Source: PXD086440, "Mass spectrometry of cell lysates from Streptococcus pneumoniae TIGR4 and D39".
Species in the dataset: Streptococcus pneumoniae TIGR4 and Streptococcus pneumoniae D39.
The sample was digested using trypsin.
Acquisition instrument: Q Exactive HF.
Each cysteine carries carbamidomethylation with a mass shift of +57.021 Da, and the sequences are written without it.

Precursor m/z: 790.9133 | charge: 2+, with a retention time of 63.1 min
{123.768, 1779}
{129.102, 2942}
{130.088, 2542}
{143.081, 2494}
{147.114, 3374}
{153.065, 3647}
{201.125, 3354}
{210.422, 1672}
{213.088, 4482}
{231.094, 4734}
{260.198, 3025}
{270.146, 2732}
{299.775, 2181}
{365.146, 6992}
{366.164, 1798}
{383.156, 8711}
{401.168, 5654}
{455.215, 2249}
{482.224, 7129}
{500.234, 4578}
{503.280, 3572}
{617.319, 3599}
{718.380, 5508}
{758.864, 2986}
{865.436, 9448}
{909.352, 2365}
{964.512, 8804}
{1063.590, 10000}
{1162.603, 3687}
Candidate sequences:
1) ETSTVVVFTNGDAIK - 99%
Modified residues: none; Monoisotopic mass: 1579.8094 Da; Error: +1.7 ppm; Intensity explained: 60%; Cleavages seen: 9 of 14; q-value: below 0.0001; Protein's organism: Streptococcus pneumoniae; Residues the ladder does not order: E1-T2, S3-V5, G11-A13
Annotation: 1063.590 y10, 865.436 y8, 964.512 b9, 401.168 b4-H2O, 718.380 y7, 231.094 b2, 500.234 b5-H2O, 213.088 b2-H2O, 617.319 b6, 503.280 y5, 147.114 y1, 201.125 internal TV, 260.198 y2, 129.102 y1-H2O, 130.088 y1-NH3